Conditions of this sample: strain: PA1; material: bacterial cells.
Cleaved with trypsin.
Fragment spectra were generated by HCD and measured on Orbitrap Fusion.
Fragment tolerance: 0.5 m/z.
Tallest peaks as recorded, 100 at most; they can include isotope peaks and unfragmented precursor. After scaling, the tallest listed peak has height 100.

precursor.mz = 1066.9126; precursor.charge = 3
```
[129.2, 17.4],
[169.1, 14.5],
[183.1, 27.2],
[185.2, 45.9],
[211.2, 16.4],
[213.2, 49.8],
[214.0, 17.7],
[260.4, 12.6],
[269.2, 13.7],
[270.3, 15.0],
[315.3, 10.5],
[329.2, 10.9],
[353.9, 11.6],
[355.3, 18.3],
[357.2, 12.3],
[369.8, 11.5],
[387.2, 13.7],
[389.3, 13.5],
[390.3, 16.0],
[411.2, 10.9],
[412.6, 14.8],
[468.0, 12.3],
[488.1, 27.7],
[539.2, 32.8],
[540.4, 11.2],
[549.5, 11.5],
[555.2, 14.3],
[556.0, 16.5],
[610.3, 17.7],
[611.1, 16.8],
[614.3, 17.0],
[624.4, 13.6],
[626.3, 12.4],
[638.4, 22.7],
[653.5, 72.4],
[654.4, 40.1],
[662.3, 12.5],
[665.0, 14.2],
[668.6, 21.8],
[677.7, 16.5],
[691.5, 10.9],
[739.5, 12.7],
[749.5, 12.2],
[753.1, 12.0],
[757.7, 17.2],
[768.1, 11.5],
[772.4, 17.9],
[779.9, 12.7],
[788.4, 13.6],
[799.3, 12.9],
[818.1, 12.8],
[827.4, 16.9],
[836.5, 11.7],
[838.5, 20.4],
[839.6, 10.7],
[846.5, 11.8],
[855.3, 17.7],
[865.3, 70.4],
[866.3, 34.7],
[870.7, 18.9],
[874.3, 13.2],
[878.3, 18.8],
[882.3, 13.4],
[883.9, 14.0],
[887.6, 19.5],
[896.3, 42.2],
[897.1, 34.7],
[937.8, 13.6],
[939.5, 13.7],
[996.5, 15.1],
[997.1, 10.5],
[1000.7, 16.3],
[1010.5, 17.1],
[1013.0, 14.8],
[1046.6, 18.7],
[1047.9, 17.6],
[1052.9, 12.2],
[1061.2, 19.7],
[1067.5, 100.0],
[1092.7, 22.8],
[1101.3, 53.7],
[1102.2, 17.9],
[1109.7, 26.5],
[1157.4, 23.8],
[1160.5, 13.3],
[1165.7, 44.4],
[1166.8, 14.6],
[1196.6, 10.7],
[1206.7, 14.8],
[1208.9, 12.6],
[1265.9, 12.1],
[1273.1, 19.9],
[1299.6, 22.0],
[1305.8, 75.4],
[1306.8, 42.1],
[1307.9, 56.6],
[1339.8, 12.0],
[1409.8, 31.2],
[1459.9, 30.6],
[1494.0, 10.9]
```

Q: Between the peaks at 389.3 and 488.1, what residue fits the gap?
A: The spacing comes out at 98.8. That corresponds to valine (V), residue mass 99.1.

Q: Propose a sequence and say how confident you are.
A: VIAGESVDVKPGNAAPIGSMPVGTIVHNVELK, probability 99%

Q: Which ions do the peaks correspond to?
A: 129.2 y1-H2O, 185.2 a2, 213.2 b2, 389.3 y3, 488.1 y4, 638.4 b7-H2O, 653.5 y12^2, 739.5 y6, 838.5 y7 or b18^2, 882.3 b19^2, 896.3 y17^2, 1052.9 y21^2 or y9, 1061.2 precursor-H2O^3, 1101.3 y22^2, 1109.7 y10, 1208.9 y11, 1305.8 y12, 1306.8 y12 M+1, 1494.0 y30^2

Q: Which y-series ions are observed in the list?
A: y3, y4, y6, y10, y11, y12, y17, y22 and y30.

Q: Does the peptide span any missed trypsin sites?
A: None.